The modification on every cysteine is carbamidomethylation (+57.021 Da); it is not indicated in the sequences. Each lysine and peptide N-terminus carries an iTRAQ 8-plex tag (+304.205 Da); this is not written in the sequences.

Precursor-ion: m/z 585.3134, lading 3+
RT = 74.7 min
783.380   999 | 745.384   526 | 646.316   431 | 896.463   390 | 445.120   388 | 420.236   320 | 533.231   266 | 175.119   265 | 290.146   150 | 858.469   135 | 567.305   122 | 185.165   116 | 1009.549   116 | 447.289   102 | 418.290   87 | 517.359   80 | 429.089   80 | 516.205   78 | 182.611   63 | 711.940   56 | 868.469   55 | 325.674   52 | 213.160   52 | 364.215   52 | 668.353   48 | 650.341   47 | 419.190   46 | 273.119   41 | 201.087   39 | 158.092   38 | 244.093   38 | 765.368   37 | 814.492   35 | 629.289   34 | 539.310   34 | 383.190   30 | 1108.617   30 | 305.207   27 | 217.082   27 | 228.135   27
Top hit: DFTDLIVINEDR
Posterior probability: 0.99
Alternatives: none in contention
Modified residues: only the fixed ones
Elemental formula: C70[13C]7H124N19[15N]O26
Theoretical neutral mass: 1752.9201 Da
Intensity explained: 81%
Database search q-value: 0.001
Measured neutral mass: 1752.918 Da
Order not shown by the fragments: none
Ions assigned: y1 = 175.119, y2 = 290.146, y3 = 419.190, y4 = 533.231, y5 = 646.316, y6 = 745.384, y7 = 858.469, b1 = 420.236, b2 = 567.305, b3 = 668.353, b4 = 783.380, b5 = 896.463, b6 = 1009.549, b7 = 1108.617, y1-NH3 = 158.092, y2-NH3 = 273.119, y4-NH3 = 516.205, y5-NH3 = 629.289, b3-H2O = 650.341, b4-H2O = 765.368, a2 = 539.310, a5 = 868.469, int IV-CO = 185.165, int IV = 213.160, int TD = 217.082, int IN = 228.135, int NE = 244.093, tag ion = 305.207

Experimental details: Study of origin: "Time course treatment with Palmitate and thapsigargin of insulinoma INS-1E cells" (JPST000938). The analysed material came from Rattus rattus. Sample details: material: INS-1E insulinoma cells; strain: INS-1E. Digestion was done with trypsin. Peptides were fragmented with HCD and the spectra were recorded on LTQ Orbitrap Velos.